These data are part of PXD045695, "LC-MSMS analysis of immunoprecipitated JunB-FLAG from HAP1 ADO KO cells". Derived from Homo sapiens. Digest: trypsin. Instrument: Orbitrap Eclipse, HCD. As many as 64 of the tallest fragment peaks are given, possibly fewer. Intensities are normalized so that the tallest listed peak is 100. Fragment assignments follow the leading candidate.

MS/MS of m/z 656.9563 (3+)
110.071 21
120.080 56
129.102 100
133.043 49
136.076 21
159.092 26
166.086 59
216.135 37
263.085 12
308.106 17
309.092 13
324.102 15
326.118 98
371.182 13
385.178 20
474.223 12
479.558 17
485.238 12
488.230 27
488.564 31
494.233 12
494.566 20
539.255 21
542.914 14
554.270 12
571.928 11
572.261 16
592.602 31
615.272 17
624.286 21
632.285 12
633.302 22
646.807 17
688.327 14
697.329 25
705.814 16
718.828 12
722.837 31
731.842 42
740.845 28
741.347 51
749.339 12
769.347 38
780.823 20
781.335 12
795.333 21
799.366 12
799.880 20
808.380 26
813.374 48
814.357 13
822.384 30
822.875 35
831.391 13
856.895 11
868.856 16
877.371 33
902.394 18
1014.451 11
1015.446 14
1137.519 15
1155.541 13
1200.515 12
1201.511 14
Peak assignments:
y1 +F	166.086
y2 +C[Carbamidomethyl]	326.118
y8	1014.451
y9 +W	1200.515
y14++	877.371
b2 +SK	216.135
b4 +EE	474.223
b6 +SA	632.285
b7 +H	769.347
b7++	385.178
b10 +WVT	1155.541
b11++ +H	646.807
b12++ +T	697.329
b13++ +S	740.845
b14++ +Y	822.384
b15++ +C[Carbamidomethyl]	902.394
y2-H2O	308.106
b6-NH3	615.272
b10-H2O	1137.519
b12-H2O++	688.327
b13-H2O++	731.842
b14-H2O++	813.374
internal YC[Carbamidomethyl]	324.102
imm(H)	110.071
imm(F)	120.080
imm(C(cam))	133.043
imm(Y)	136.076
imm(W)	159.092
y8 M+1	1015.446
y9 M+1	1201.511
Best hit: SKEESAHWVTHTSYC[Carbamidomethyl]F [99%]
Molecular formula: C87H121N23O28S | Calculated mass: 1967.8472 Da | Matched intensity: 53% | Backbone bonds with an ion: 11 of 15 | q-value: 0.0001 | Protein match: Replication termination factor 2 (RTF2, Q9BY42) | Residues: 291-306